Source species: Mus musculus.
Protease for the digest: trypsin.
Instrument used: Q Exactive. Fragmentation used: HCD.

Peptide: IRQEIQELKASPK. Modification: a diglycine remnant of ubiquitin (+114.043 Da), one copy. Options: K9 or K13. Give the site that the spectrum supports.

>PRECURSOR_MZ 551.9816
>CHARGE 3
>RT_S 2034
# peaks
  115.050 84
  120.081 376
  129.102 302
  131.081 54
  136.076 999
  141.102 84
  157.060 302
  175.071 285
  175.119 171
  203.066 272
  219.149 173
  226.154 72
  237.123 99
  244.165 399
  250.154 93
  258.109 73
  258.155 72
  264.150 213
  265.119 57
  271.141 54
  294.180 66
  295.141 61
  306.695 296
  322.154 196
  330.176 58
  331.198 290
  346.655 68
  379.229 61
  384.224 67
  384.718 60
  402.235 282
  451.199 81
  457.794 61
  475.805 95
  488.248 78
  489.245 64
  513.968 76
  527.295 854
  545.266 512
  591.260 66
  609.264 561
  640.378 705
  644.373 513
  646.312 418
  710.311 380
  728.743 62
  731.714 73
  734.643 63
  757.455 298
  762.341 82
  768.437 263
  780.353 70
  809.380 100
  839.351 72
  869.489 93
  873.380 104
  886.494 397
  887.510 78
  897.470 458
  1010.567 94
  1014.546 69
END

With the modification at K9, the peptide reads IRQEIQELK[GG]ASPK. K9 accounts for y2 at 244.165, y3 at 331.198 and y4 at 402.235, which K13 cannot do.

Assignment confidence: 0.99
Fragment ions:
y2 244.165
y3 331.198
y4 402.235
y5 644.373
y6 757.455
y6^2+ 379.229
y7 886.494
b4 527.295
b4^2+ 264.150
b5 640.378
b6 768.437
b6^2+ 384.718
b7 897.470
b8 1010.567
y1-H2O 129.102
y2-H2O 226.154
y4-H2O 384.224
a7 869.489
internal-QE 258.109